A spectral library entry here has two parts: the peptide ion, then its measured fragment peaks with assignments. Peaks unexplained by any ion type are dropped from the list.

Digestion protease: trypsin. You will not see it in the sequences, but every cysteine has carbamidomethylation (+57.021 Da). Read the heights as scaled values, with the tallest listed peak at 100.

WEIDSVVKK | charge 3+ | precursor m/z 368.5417
84.045|19 immonium E-H2O
84.081|43 immonium K-NH3
86.097|87 immonium L/I
88.040|10 immonium D
102.055|4 immonium E
129.103|100 y1-H2O
130.086|27 y1-NH3
147.113|37 y1
159.092|94 immonium W
159.112|20 internal SV-CO
187.108|3 internal SV
201.124|4 internal ID-CO
203.068|4 internal DS
215.140|38 internal EI-CO
225.124|5 internal EI-H2O
228.171|33 internal VK
229.119|9 internal ID
243.135|5 internal EI
257.197|10 y2-H2O
258.183|3 y2-NH3
275.208|36 y2
280.693|11 y5^2
284.125|10 internal DSV-H2O
302.136|3 internal DSV
316.130|16 b2
338.206|4 y6^2
356.266|3 y3-H2O
362.867|13 parent-NH3^3
374.277|66 y3
450.264|23 y8-H2O^2
473.346|17 y4
560.373|24 y5
675.404|42 y6
Probability: 99%